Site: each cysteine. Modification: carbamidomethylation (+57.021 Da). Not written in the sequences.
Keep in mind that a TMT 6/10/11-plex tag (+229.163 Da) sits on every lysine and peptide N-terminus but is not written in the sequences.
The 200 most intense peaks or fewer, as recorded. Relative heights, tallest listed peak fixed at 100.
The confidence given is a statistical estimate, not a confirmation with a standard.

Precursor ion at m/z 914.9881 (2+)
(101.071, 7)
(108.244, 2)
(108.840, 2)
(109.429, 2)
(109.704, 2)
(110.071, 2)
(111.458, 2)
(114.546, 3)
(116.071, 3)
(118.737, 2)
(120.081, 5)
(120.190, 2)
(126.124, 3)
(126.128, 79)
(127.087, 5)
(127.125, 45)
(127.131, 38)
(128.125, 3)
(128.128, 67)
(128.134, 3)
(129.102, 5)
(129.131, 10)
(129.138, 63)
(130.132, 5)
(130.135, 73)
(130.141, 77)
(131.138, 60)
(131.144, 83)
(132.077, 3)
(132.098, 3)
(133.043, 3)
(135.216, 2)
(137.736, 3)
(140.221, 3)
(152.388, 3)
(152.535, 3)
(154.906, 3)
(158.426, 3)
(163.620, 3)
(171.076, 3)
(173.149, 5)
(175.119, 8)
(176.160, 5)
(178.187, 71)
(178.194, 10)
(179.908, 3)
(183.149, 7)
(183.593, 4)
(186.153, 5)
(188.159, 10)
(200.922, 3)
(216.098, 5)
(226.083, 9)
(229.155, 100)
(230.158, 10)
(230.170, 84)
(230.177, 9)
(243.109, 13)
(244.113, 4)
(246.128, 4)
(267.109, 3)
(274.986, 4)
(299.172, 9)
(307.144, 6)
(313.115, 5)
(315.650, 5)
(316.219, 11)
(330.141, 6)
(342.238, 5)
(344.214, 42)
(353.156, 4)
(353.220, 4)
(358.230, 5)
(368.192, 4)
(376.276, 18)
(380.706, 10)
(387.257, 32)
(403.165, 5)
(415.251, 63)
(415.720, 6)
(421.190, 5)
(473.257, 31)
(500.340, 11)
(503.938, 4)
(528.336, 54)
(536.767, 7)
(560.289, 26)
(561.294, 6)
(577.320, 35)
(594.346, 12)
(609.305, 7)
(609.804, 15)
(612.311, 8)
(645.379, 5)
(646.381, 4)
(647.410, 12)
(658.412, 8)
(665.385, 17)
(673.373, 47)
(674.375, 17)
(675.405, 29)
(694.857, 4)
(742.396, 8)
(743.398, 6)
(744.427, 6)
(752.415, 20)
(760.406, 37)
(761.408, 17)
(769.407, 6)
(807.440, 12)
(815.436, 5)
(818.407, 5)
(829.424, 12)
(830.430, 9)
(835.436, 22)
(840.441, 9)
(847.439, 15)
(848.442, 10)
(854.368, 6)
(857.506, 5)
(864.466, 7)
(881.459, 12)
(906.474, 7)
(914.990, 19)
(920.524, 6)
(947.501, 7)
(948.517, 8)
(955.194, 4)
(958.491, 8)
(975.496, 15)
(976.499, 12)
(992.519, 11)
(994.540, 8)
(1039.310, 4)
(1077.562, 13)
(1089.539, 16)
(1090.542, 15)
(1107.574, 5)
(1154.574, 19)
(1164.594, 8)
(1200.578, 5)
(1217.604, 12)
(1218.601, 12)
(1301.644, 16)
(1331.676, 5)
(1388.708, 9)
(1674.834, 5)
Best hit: NALFCLESAW(diox)K
Reliability: 0.90
Molecular formula: C77[13C]8H131N17[15N]2O23S; Precursor mass error: +1.2 ppm; Matched intensity: 57%; Bonds covered: 10 of 10; Source protein: Alpha-2-macroglobulin (A2M, P01023); Protein positions: 1123-1133; Residues the ladder does not order: none
Ions assigned:
mz,ion
120.08,imm(F)
126.12,reporter ion
126.13,reporter ion
127.13,reporter ion
127.13,reporter ion
128.13,reporter ion
128.13,reporter ion
128.13,reporter ion
129.13,reporter ion
129.14,reporter ion
130.13,reporter ion
130.14,reporter ion
130.14,reporter ion
131.14,reporter ion
131.14,reporter ion
133.04,imm(C(cam))
230.17,tag ion
316.22,a1
344.21,b1
376.28,y1
387.26,a2
403.17,internal-CLE
415.25,b2
421.19,internal-LFC
500.34,a3
528.34,b3
577.32,y2-NH3
594.35,y2
647.41,a4
665.39,y3
675.41,b4
752.42,y4
807.44,a5
818.41,b5-NH3
835.44,b5
881.46,y5
906.47,p-NH3 2+
914.99,p 2+
920.52,a6
948.52,b6
994.54,y6
1077.56,b7
1154.57,y7
1164.59,b8
1301.64,y8

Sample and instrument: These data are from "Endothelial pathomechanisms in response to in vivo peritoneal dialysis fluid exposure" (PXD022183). Taxon: Homo sapiens. Proteolytic enzyme: trypsin. Instrument: Q Exactive, HCD.